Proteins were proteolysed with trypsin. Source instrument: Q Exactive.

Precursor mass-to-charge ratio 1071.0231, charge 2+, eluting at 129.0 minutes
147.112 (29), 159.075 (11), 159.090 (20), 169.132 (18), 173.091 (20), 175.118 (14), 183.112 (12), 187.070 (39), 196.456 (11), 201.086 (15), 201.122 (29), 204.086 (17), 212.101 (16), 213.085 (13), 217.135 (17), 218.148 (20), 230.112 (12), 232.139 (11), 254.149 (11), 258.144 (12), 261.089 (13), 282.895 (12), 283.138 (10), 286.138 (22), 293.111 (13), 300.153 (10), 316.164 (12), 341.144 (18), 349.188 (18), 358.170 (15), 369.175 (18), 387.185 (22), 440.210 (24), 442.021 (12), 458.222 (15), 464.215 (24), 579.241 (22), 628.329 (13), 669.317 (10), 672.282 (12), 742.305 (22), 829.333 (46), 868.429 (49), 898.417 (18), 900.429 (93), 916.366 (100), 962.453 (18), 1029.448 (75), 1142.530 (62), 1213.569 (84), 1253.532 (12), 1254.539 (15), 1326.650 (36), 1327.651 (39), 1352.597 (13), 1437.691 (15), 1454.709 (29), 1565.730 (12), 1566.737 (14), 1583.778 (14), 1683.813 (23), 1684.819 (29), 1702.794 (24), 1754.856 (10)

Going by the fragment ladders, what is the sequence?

Precursor m/z = 1071.0231, charge = 2+, neutral mass = 2140.032 Da.

y-ion ladder, read starting at the C-terminus, from H2O plus a proton (19.018):
y1 147.112: +128.094 = K
y2 218.148: +71.036 = A
y3 349.188: +131.040 = M
y4 464.215: +115.027 = D
y5 579.241: +115.026 = D
y6 742.305: +163.064 = Y
y7 829.333: +87.028 = S
y8 916.366: +87.033 = S
y9 1029.448: +113.082 = L/I
y10 1142.530: +113.082 = L/I
y11 1213.569: +71.039 = A
y12 1326.650: +113.081 = L/I
y13 1454.709: +128.059 = Q
y15 1683.813: +229.104 = possibly Q + T
y16 1754.856: +71.043 = A
Interval from the last y ion to the full peptide (MH+): 386.18 = unidentified residues

Series: b; read from: N-terminus; start: a proton (1.007):
b? 187.070: +186.063 = possibly W, or A + D, or E + G
b? 286.138: +99.068 = V
b? 387.185: +101.047 = T
b? 458.222: +71.037 = A

Partial sequence: [186.063]VTA[229.104]QLALLSSYDDMAK. Any L could be I.

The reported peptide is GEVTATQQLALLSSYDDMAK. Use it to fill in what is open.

186.063 Da is GE, whose residues add up to 186.064.
229.104 Da is TQ, whose residues add up to 229.106.
The whole peptide comes to 2140.036 Da, against 2140.032 measured.

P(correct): 0.99
Fragment matches: y1 147.11; y2 218.15; y3 349.19; y4 464.22; y5 579.24; y6 742.31; y7 829.33; y8 916.37; y9 1029.45; y10 1142.53; y11 1213.57; y12 1326.65; y13 1454.71; y15 1683.81; y16 1754.86; b2 187.07; b3 286.14; b4 387.19; b5 458.22; y2-NH3 201.12; y13-NH3 1437.69; y14-NH3 1565.73; b4-H2O 369.18; b5-H2O 440.21; b7-H2O 669.32; a2 159.08; a3 258.14; int. TA 173.09; int. TQ-H2O 212.10; int. TQ 230.11; int. TQQ 358.17; y12 M+1 1327.65; y14-NH3 M+1 1566.74; y15 M+1 1684.82